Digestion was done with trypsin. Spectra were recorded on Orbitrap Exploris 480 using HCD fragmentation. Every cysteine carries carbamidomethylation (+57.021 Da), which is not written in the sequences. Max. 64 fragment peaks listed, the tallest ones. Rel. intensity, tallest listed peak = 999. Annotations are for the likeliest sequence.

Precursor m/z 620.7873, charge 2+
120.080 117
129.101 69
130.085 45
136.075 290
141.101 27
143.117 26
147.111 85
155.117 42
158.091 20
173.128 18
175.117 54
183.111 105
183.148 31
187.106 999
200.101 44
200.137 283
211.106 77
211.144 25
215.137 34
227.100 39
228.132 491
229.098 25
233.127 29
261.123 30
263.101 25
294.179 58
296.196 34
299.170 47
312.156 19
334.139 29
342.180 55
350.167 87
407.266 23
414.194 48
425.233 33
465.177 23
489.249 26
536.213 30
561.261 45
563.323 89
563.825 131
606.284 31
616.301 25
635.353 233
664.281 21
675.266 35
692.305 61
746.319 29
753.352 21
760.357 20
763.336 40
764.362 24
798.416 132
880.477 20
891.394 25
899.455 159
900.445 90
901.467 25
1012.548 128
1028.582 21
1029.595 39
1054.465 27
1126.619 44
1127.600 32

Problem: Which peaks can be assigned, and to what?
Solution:
- 187.106: y2 +PA
- 350.167: y3 +Y
- 228.132: b2 +NL
- 299.170: b3 +A
- 414.194: b4 +D
- 561.261: b5 +F
- 692.305: b6 +M
- 763.336: b7 +A
- 891.394: b8 +Q
- 1054.465: b9 +Y
- 211.106: b2-17
- 746.319: b7-17
- 200.137: a2
- 200.101: int AQ
- 233.127: int YP-28
- 261.123: int YP
- 263.101: int DF
- 334.139: int ADF
- 465.177: int ADFM
- 120.080: imm F
- 136.075: imm Y

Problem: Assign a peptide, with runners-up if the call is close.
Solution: NLADFMAQYPA
Estimated probability: 0.99
Runners-up: n/a

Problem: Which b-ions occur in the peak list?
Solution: b2, b3, b4, b5, b6, b7, b8 and b9.

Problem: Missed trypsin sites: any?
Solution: No, none.

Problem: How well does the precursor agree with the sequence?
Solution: By calculation the m/z is 620.7870, which means an error of +0.5 ppm.